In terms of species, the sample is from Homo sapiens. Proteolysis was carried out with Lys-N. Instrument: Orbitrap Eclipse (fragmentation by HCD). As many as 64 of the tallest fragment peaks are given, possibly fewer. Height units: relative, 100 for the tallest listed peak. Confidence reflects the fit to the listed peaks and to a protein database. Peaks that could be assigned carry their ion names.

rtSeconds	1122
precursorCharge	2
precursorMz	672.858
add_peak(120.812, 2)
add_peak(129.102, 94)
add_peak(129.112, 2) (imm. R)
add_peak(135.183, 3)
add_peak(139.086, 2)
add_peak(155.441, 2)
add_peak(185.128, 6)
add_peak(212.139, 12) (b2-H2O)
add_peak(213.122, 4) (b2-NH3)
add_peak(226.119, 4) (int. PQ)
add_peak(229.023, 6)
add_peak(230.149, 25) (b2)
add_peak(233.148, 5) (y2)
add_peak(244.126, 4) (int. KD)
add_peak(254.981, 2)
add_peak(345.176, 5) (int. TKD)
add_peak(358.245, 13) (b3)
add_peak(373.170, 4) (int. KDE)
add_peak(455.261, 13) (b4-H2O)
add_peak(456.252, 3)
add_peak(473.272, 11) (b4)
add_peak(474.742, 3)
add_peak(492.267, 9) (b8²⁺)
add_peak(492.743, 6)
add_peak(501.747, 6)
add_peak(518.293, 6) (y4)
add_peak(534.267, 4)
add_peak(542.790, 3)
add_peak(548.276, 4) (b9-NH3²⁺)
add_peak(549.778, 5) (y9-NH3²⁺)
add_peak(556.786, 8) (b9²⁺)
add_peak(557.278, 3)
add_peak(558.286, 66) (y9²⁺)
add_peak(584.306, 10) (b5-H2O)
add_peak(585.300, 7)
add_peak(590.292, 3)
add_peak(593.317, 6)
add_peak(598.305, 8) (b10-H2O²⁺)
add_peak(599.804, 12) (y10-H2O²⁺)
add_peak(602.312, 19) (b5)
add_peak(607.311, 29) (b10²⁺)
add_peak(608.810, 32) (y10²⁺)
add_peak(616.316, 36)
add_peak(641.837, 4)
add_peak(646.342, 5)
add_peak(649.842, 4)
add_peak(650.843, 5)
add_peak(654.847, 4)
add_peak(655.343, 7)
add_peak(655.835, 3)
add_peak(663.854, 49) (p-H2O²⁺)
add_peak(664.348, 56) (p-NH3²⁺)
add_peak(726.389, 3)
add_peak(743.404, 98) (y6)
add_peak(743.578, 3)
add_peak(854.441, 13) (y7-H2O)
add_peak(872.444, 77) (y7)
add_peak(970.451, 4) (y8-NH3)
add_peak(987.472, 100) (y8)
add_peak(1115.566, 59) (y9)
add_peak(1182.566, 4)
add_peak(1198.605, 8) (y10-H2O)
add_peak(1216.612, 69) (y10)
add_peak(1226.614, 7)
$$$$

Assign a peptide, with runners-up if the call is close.
KTKDEPQRETL 99%

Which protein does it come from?
CD9 antigen (CD9, P21926), residues 133 to 143.

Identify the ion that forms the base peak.
m/z 987.472, ion y8, the last 8 residues (DEPQRETL), charge 1+.

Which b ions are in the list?
b2, b3, b4, b5, b8, b9 and b10.

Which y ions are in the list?
y2, y4, y6, y7, y8, y9 and y10.